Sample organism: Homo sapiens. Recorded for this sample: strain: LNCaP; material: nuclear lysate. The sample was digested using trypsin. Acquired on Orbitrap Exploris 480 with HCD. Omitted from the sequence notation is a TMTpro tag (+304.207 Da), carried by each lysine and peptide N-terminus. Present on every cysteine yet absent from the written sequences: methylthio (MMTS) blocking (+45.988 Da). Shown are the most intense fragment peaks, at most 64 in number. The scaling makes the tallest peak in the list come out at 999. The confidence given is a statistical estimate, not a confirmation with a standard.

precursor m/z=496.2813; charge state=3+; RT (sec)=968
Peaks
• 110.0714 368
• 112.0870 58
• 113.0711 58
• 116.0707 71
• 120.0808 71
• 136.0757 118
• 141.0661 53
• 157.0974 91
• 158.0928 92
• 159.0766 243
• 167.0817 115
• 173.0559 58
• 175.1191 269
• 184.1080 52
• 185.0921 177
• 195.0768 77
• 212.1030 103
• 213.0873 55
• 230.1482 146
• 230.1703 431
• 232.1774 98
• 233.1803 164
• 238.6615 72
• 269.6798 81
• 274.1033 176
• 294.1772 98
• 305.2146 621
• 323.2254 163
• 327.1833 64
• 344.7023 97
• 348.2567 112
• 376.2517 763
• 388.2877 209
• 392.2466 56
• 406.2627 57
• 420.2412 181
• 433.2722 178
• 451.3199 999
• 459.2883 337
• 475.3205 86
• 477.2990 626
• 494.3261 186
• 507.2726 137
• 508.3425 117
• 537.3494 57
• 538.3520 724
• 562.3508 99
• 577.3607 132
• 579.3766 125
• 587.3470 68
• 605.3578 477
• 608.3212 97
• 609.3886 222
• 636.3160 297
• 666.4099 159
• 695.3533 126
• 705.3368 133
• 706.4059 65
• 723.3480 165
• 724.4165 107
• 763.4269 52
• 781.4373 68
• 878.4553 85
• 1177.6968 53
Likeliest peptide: ATQTGDASK [99%]
Modifications: only the fixed ones
Calculated mass: 1485.8284 Da
Error: -4.3 ppm
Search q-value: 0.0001
Source protein: Filamin-B (FLNB, O75369)
Protein's organism: Homo sapiens
Precursor neutral mass: 1485.822 Da
Residues the ladder does not order: none
Fragment matches: 141.0661 internal TG-H2O, 159.0766 internal TG, 173.0559 internal GD, 269.6798 y2^2+, 274.1033 internal TGD, 305.2146 whole tag, 348.2567 a1, 376.2517 b1, 451.3199 y1, 459.2883 b2-H2O, 477.2990 b2, 538.3520 y2, 577.3607 a3, 587.3470 b3-H2O, 605.3578 b3, 609.3886 y3, 706.4059 b4, 724.4165 y4, 763.4269 b5, 781.4373 y5, 878.4553 b6